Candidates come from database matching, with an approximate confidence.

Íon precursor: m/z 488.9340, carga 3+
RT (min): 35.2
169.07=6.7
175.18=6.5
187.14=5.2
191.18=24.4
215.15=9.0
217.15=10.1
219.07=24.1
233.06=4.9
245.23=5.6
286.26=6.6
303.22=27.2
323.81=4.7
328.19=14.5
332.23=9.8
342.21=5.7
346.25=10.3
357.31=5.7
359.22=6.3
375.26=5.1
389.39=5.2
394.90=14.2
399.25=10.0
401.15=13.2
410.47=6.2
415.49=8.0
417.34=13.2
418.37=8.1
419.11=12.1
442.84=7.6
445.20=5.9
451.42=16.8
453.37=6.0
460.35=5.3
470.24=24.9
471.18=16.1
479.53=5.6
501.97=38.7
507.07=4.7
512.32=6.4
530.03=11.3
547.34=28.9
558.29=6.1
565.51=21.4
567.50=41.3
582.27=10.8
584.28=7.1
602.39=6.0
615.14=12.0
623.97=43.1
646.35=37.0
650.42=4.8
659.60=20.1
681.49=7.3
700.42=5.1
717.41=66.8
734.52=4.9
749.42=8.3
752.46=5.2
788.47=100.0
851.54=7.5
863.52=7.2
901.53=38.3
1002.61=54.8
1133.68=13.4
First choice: FALMTLAAVEDKR
Chance of being right: 99%
Lower-ranked matches: -
Elemental formula: C65H109N17O19S
Theoretical neutral mass: 1463.7806 Da
Share of listed intensity explained: 68%
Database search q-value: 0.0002
Observed mass: 1463.780 Da
Ions assigned: 175.18 y1 | 303.22 y2 | 547.34 y4 | 646.35 y5 | 323.81 y5 2+ | 717.41 y6 | 359.22 y6 2+ | 788.47 y7 | 394.90 y7 2+ | 901.53 y8 | 451.42 y8 2+ | 1002.61 y9 | 501.97 y9 2+ | 1133.68 y10 | 567.50 y10 2+ | 623.97 y11 2+ | 659.60 y12 2+ | 219.07 b2 | 332.23 b3 | 582.27 b11 2+ | 286.26 y2-NH3 | 700.42 y6-NH3 | 558.29 y10-H2O 2+ | 650.42 y12-H2O 2+ | 445.20 b4-H2O | 191.18 a2 | 401.15 y3-NH3 or b8-H2O 2+

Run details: The sample: run type: fraction series; organism: Candidatus Nanohaloarchaeum antarcticus with Halorubrum lacusprofundi (enrichment co-culture); material: cells (whole cell protein extract); extract: SDS-PAGE gel slice, in-gel trypsin digest; fraction: gel slice 95-175 kDa. Enzyme: trypsin. The experiment used Orbitrap Fusion Lumos as its mass spectrometer. The fragment scans are low resolution (about ±0.5 m/z).